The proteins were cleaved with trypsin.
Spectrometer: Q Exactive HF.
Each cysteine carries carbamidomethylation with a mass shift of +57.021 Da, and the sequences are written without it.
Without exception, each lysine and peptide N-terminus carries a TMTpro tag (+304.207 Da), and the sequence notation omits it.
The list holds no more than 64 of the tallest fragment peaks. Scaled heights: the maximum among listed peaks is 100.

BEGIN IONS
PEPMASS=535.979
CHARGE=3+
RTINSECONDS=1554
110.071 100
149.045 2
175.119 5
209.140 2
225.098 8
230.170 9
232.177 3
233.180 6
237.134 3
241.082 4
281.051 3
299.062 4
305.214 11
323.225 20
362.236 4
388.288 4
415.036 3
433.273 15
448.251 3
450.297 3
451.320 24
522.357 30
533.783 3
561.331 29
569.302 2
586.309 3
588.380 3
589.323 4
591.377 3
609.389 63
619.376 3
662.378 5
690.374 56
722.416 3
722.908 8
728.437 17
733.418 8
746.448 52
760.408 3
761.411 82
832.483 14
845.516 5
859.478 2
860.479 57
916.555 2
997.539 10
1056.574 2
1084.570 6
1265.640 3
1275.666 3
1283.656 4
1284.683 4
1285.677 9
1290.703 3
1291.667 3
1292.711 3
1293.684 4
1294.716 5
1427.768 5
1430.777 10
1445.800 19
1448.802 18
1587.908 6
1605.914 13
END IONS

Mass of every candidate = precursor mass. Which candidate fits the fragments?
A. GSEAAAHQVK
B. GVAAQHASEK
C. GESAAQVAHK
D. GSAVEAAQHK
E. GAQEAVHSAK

E fits best. Counting the matched b and y ions gives 2 for A, 2 for B, 3 for C, 4 for D and 14 for E.

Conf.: confident, 99%
Peak assignments: [(110.071, "immonium H"), (209.140, "int. VH-CO"), (225.098, "int. HS"), (237.134, "int. VH"), (305.214, "intact tag"), (362.236, "b1"), (433.273, "b2"), (451.320, "y1"), (522.357, "y2"), (533.783, "b8-H2O++"), (561.331, "b3"), (569.302, "b9-H2O++"), (591.377, "y3-H2O"), (609.389, "y3"), (662.378, "a4"), (690.374, "b4"), (728.437, "y4-H2O"), (733.418, "a5"), (746.448, "y4"), (761.411, "b5"), (832.483, "a6"), (845.516, "y5"), (860.479, "b6"), (916.555, "y6"), (997.539, "b7"), (1056.574, "a8"), (1084.570, "b8"), (1605.914, "prec")]